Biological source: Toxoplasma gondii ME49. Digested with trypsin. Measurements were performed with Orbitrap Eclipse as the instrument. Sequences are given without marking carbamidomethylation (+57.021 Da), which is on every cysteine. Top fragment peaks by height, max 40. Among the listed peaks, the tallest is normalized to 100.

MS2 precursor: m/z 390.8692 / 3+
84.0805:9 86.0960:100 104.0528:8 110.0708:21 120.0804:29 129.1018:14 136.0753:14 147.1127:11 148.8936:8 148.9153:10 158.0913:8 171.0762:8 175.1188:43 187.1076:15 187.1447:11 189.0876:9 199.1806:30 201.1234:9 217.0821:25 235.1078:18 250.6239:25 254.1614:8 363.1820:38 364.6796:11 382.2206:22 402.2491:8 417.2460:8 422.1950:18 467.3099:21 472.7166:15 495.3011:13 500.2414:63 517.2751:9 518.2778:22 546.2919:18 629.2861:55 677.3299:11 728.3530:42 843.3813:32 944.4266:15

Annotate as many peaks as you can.
imm. L/I: 86.0960
imm. M: 104.0528
imm. H: 110.0708
y1-NH3: 158.0913
y1: 175.1188
internal-TD-CO: 189.0876
a2: 199.1806
internal-TD: 217.0821
y4 2+: 250.6239
y3: 363.1820
y6 2+: 364.6796
y7 2+: 422.1950
y8 2+: 472.7166
y4: 500.2414
y5: 629.2861
y6: 728.3530
y7: 843.3813
y8: 944.4266

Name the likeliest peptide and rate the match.
ILTDVEHGMR - confident, 99%
Another precursor seems to contribute: RPQIMELER (3+), giving b2 254.1614, b3 382.2206, y3 417.2460, y4 546.2919, y5 677.3299